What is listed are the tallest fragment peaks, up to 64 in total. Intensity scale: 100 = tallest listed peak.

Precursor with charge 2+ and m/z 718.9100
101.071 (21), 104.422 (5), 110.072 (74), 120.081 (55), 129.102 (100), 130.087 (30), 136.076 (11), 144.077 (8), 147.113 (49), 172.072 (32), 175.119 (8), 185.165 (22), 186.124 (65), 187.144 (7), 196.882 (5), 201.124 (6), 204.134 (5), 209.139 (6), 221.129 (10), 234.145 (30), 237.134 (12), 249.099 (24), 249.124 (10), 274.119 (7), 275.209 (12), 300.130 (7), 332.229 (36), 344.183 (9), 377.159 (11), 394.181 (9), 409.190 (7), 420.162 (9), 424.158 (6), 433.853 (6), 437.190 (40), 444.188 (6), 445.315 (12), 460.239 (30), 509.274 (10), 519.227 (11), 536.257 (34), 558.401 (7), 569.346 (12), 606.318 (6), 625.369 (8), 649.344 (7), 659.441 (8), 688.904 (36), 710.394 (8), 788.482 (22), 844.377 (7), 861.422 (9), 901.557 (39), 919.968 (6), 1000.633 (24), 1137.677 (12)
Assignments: 147.11 (y1 +K), 275.21 (y2 +K), 332.23 (y3 +G), 445.32 (y4 +I), 558.40 (y5 +L), 659.44 (y6 +T), 788.48 (y7 +E), 901.56 (y8 +I), 1000.63 (y9 +V), 1137.68 (y10 +H), 569.35 (y10 2+), 172.07 (b1 +(+43.01)-Q), 300.13 (b2 +Q), 437.19 (b3 +H), 536.26 (b4 +V), 649.34 (b5 +I), 129.10 (y1-H2O), 130.09 (y1-NH3), 420.16 (b3-NH3), 519.23 (b4-NH3), 861.42 (b7-H2O), 144.08 (a1), 409.19 (a3), 710.39 (precursor-NH3 2+), 186.12 (int(GK)), 209.14 (int(HV-CO)), 237.13 (int(HV)), 344.18 (int(IET)), 101.07 (imm(Q)), 110.07 (imm(H))
Assignment: (+43.01)-QQHVIETLIGKK
Estimated probability: 0.90
Modifications: carbamylation on the N-terminus | Molecular formula: C63H109N19O19 | Precursor mass error: -6.4 ppm | Share of listed intensity explained: 68% | Backbone bonds with an ion: 11 of 11 | Protein match: T-complex protein 1 subunit epsilon (CCT5, P48643) | Taxon: Homo sapiens | Measured neutral mass: 1435.805 Da | Order not shown by the fragments: none

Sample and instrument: The sample derives from Homo sapiens. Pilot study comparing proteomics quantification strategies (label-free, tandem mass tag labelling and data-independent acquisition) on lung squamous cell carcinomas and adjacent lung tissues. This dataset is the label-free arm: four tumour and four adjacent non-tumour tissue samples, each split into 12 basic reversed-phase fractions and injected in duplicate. Experimental condition: material: lung tissue; clinical group: lung squamous cell carcinoma tumor; method: label-free LC-MS/MS, Q Exactive, basic reversed-phase fractionation; fraction: bRPLC fraction 07. Proteins were subjected to digestion with trypsin. The fragments were produced by HCD.